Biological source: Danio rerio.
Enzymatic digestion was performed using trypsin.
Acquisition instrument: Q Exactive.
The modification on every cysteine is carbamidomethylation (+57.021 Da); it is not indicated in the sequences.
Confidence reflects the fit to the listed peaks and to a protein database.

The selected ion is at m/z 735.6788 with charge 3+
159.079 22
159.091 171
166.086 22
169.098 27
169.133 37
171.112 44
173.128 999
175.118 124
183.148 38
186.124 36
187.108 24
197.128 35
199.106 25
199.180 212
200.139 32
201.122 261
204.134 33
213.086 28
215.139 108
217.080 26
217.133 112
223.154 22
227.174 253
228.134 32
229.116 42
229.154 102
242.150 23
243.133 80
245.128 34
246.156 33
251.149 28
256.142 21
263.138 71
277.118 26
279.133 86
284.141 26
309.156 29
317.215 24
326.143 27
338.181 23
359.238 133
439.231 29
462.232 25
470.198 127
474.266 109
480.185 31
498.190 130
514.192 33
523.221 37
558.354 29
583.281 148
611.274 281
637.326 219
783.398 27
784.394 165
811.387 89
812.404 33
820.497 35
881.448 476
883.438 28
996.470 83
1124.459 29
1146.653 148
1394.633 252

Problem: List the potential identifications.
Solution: {"SLGDTSHLPWDDPFYDIAR": "firm"}

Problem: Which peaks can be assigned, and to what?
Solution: y1 (175.118), y2 (246.156), y3 (359.238), y4 (474.266), y5 (637.326), y6 (784.394), y7 (881.448), y8 (996.470), y11 (1394.633), b2 (201.122), b8 (811.387), a2 (173.128), a8 (783.398), internal LG (171.112), internal DP (213.086), internal DT (217.080), internal PF-CO (217.133), internal HL-CO (223.154), internal DI (229.116), internal PF (245.128), internal HL (251.149), internal TSH (326.143), internal SHL (338.181), internal TSHL (439.231), internal PWDD (514.192), immonium W (159.091)

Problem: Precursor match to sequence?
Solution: We calculate m/z 735.6798, so the error is -1.3 ppm.

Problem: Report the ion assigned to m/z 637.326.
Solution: The ion y5 accounts for m/z 637.326: the last 5 residues (YDIAR), charge 1+.

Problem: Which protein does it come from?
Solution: Arhgap1 protein (arhgap1, Q568D8), residues 51 to 69.